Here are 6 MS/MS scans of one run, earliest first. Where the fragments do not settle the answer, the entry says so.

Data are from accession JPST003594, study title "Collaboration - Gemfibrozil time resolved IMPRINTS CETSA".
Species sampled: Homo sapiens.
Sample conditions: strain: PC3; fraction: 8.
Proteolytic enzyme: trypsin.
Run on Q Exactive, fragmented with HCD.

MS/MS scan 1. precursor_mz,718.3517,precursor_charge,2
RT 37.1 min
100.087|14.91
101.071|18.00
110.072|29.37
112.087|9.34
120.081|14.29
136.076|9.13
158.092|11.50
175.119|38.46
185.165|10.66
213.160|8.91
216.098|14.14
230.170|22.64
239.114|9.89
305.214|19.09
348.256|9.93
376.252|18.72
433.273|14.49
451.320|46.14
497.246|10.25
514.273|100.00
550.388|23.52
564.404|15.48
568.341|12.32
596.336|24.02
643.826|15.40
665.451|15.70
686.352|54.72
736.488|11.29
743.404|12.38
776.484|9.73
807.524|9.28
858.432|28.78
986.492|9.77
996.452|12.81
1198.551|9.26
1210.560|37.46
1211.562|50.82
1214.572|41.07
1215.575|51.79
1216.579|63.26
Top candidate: [+304.2071]-AGYFDQQM[+15.9949]R, probability 99%
Modified residues: a TMTpro tag on the N-terminus and oxidation on M8
Peak identities:
* 101.071 = Imm-Q
* 112.087 = Imm-R-NH3
* 120.081 = Imm-F
* 136.076 = Imm-Y
* 158.092 = y1-NH3
* 175.119 = y1
* 305.214 = tag ion
* 348.256 = a1
* 376.252 = b1
* 433.273 = b2
* 514.273 = y4-CH4SO
* 568.341 = a3
* 596.336 = b3
* 686.352 = precursor-CH4SO++
* 743.404 = b4
* 858.432 = b5
* 986.492 = b6
* 996.452 = y8-CH4SO

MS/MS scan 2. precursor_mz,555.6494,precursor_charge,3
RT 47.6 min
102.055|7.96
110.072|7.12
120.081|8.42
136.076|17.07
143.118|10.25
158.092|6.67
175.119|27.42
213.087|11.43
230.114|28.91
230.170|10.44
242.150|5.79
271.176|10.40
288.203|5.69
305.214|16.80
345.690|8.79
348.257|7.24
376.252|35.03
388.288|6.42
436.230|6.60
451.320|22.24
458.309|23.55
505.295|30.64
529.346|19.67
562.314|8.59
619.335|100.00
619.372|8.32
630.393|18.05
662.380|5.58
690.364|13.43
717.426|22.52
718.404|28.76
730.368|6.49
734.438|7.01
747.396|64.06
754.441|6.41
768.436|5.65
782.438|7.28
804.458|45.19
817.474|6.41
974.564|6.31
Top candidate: [+304.2071]-AENAGLSSTAGLLR picked at isotope +1, probability 99%
Modified residues: a TMTpro tag on the N-terminus
Peak identities:
* 102.055 = Imm-E
* 158.092 = y1-NH3
* 175.119 = y1
* 230.114 = int TAG
* 242.150 = int AGL
* 271.176 = y2-NH3
* 288.203 = y2
* 305.214 = tag ion
* 348.257 = a1
* 376.252 = b1
* 458.309 = y4
* 505.295 = b2
* 529.346 = y5
* 619.335 = b3
* 630.393 = y6
* 717.426 = y7
* 730.368 = b5-NH3
* 747.396 = b5
* 804.458 = y8
* 974.564 = y10

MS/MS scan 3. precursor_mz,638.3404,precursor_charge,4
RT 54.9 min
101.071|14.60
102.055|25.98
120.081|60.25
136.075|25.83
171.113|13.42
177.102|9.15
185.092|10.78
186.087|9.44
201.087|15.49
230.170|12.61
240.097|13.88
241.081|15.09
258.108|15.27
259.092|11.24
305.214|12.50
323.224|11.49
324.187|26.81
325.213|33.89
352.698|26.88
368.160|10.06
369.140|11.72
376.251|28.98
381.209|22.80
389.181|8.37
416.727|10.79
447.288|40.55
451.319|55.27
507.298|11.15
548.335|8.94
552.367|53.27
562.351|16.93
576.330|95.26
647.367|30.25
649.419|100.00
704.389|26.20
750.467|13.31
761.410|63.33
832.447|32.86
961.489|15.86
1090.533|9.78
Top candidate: [+304.2071]-AAEAGGAEEQYGFLTTPTK[+304.2071] picked at isotope +1, probability 99%
Modified residues: a TMTpro tag on the N-terminus and a TMTpro tag on K19
Peak identities:
* 101.071 = Imm-Q
* 102.055 = Imm-E
* 120.081 = Imm-F
* 136.075 = Imm-Y
* 186.087 = int AGG
* 201.087 = int AE
* 240.097 = int EQ-H2O
* 241.081 = int EE-H2O
* 258.108 = int EQ
* 259.092 = int EE
* 305.214 = tag ion
* 325.213 = y3++
* 368.160 = int YGF
* 376.251 = b1
* 447.288 = b2
* 451.319 = y1
* 548.335 = a3
* 552.367 = y2
* 576.330 = b3
* 647.367 = b4
* 649.419 = y3
* 704.389 = b5
* 750.467 = y4
* 761.410 = b6
* 832.447 = b7
* 961.489 = b8
* 1090.533 = b9

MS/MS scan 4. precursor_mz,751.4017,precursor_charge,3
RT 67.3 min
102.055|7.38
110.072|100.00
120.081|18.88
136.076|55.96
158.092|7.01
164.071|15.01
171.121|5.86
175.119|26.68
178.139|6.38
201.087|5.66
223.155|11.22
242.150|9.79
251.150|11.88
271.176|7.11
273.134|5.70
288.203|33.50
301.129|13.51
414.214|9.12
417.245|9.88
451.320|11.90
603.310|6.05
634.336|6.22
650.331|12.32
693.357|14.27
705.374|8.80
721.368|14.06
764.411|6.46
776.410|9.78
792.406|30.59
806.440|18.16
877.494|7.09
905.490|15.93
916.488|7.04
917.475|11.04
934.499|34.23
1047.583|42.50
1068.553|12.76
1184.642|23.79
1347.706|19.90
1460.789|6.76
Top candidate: no peptide assigned

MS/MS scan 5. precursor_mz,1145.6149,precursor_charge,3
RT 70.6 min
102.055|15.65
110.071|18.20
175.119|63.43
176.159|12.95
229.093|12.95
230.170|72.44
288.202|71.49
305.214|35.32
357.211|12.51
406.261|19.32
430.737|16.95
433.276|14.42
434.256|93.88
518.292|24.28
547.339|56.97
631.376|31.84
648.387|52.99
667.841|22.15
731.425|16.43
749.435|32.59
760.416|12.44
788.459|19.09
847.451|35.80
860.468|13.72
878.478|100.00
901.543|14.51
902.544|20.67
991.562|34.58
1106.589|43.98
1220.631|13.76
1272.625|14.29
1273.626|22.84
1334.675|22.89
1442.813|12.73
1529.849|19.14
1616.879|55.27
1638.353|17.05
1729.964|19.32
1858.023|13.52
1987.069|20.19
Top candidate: [+304.2071]-ELTTEIDNNIEQISSYK[+304.2071]SEITELR picked at isotope +1, probability 99%
Modified residues: a TMTpro tag on the N-terminus and a TMTpro tag on K17
Peak identities:
* 102.055 = Imm-E
* 175.119 = y1
* 229.093 = int NN
* 288.202 = y2
* 305.214 = tag ion
* 406.261 = a1
* 434.256 = b1
* 518.292 = y4
* 547.339 = b2
* 631.376 = y5
* 648.387 = b3
* 731.425 = b4-H2O
* 749.435 = b4
* 760.416 = y6
* 847.451 = y7
* 860.468 = b5-H2O
* 878.478 = b5
* 991.562 = b6
* 1106.589 = b7
* 1220.631 = b8
* 1334.675 = b9
* 1442.813 = y9
* 1529.849 = y10
* 1616.879 = y11
* 1729.964 = y12
* 1858.023 = y13
* 1987.069 = y14

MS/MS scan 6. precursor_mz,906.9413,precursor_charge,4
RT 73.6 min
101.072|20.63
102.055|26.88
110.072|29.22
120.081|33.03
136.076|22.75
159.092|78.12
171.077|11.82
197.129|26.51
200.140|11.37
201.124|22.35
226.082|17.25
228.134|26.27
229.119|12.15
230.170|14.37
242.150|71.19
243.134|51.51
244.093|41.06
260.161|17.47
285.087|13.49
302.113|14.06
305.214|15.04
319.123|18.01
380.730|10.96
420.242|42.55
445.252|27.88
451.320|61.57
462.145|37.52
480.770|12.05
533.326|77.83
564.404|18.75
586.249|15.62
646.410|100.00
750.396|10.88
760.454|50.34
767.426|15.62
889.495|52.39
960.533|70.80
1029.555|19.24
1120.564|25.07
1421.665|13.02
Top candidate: [+304.2071]-DLINEAC[+57.0215]WDISSSGVNLQSM[+15.9949]DSSHVSLVQL, probability 85% / another sequence or form, probability 15%
Modified residues: a TMTpro tag on the N-terminus, carbamidomethylation on C7 and oxidation on M20
Peak identities:
* 101.072 = Imm-Q
* 102.055 = Imm-E
* 110.072 = Imm-H
* 159.092 = Imm-W
* 200.140 = int IN-CO
* 201.124 = int IS
* 226.082 = int NE-H2O
* 228.134 = int IN
* 229.119 = int DI
* 242.150 = y2-H2O
* 243.134 = y2-NH3
* 244.093 = int NE
* 260.161 = y2
* 302.113 = int WD
* 305.214 = tag ion
* 319.123 = int SSSG
* 420.242 = b1
* 462.145 = int C[+57.0215]WD
* 533.326 = b2
* 646.410 = b3
* 760.454 = b4
* 889.495 = b5
* 960.533 = b6
* 1120.564 = b7
* 1421.665 = b9